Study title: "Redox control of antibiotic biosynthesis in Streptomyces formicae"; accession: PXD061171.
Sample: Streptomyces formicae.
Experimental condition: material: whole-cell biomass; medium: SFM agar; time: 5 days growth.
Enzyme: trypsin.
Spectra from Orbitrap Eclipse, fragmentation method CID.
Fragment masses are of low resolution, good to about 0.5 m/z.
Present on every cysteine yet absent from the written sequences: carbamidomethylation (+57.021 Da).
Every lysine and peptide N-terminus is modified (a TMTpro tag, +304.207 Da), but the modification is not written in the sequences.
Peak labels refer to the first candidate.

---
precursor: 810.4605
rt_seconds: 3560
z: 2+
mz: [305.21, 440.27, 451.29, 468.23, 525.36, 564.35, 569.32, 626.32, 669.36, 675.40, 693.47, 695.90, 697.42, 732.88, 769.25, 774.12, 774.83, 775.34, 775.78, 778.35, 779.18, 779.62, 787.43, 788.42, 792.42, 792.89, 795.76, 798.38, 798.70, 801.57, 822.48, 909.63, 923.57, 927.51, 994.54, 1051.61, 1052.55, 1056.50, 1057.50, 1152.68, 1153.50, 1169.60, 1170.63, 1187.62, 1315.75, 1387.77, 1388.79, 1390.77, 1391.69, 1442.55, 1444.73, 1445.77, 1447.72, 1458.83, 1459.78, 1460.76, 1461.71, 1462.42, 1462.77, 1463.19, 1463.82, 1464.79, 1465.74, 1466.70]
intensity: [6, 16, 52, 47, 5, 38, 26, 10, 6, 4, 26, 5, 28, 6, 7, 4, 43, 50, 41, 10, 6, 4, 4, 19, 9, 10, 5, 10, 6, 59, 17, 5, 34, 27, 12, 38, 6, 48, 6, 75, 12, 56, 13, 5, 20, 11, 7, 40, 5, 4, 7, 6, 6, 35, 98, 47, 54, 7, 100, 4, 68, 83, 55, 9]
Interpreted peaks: {"y1 +K": 451.29, "y2 +L": 564.35, "y3 +E": 693.47, "y4 +E": 822.48, "y5 +T": 923.57, "y6 +A": 994.54, "y7 +G": 1051.61, "y8 +T": 1152.68, "b1 +Y": 468.23, "b2 +T": 569.32, "b3 +G": 626.32, "b4 +A": 697.42, "b5 +T": 798.38, "b6 +E": 927.51, "b7 +E": 1056.50, "b8 +L": 1169.60, "y3-H2O": 675.40, "a1": 440.27, "a4": 669.36, "precursor-H2O++": 801.57, "y7 M+1": 1052.55, "b7 M+1": 1057.50, "y8 M+1": 1153.50, "b8 M+1": 1170.63}
Ranked matches:
* YTGATEELK (very high)
Modified residues: only the fixed ones | Formula: C60[13C]14H120N12[15N]4O23 | Monoisotopic mass: 1618.9063 Da | Mass error: +0.1 ppm | Explained intensity: 42% | Bonds covered: 8 of 8 | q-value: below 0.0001 | Protein match: Phosphoenolpyruvate carboxylase (ppc, A0A291Q9V6) | Location: 296-304 | Measured neutral mass: 1618.906 Da | Residues whose order the peaks leave open: none